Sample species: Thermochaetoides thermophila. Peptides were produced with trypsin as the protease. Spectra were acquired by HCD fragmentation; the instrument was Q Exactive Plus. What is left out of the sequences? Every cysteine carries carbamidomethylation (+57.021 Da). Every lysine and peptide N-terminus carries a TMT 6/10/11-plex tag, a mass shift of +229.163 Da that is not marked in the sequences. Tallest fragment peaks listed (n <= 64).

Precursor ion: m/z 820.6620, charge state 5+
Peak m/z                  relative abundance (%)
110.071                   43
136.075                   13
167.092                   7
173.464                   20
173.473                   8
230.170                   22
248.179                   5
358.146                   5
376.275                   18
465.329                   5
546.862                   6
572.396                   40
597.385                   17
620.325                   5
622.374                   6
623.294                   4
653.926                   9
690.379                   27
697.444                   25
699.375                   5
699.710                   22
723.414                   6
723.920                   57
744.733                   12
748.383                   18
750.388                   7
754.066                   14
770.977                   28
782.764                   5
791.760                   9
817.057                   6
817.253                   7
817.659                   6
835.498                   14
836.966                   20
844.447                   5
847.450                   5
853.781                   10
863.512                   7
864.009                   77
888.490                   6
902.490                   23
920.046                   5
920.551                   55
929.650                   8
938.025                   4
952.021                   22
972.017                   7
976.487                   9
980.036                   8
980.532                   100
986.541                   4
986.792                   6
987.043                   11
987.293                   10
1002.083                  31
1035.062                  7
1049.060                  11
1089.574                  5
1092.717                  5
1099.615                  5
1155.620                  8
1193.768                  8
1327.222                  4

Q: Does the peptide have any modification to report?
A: None to report.

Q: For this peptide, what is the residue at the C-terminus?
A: That is lysine (K).

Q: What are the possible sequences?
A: EFNQVEIKPEMVGHYLGEFSITYKPVK
ID confidence: almost certain, 99%
Runners-up: none

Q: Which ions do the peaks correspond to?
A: imm(H) = 110.071, imm(Y) = 136.075, tag ion = 230.170, y1 = 376.275, y4++ = 465.329, y5++ = 546.862, y3 = 572.396, y6++ = 597.385, b3 = 620.325, internal-TYK = 622.374, y7++ = 653.926, y8++ = 697.444, b14+++ = 699.710, b8++ = 723.920, b4 = 748.383, b15+++ = 754.066, y9++ = 770.977, b16+++ = 791.760, parent-H2O^5 = 817.057, parent-NH3^5 = 817.253, y10++ = 835.498, b10++ = 836.966, b5 = 847.450, b18+++ = 853.781, y11++ = 864.009, b11++ = 902.490, y12++ = 920.551, y4 = 929.650, b12++ = 952.021, b13-NH3++ = 972.017, b6 = 976.487, b13++ = 980.532, y13++ = 1002.083, b14++ = 1049.060, b7 = 1089.574, y5 = 1092.717, y6 = 1193.768, y19++ = 1327.222

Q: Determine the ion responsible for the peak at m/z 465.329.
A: m/z 465.329 is assigned as y4++, that is, the last 4 residues (KPVK), charge 2+.

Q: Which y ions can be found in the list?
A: y1, y3, y4, y5, y6, y7, y8, y9, y10, y11, y12, y13 and y19.

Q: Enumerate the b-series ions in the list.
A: b3, b4, b5, b6, b7, b8, b10, b11, b12, b13, b14, b15, b16 and b18.

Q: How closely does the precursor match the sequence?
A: Theoretical m/z = 820.6608, thus error = +1.5 ppm.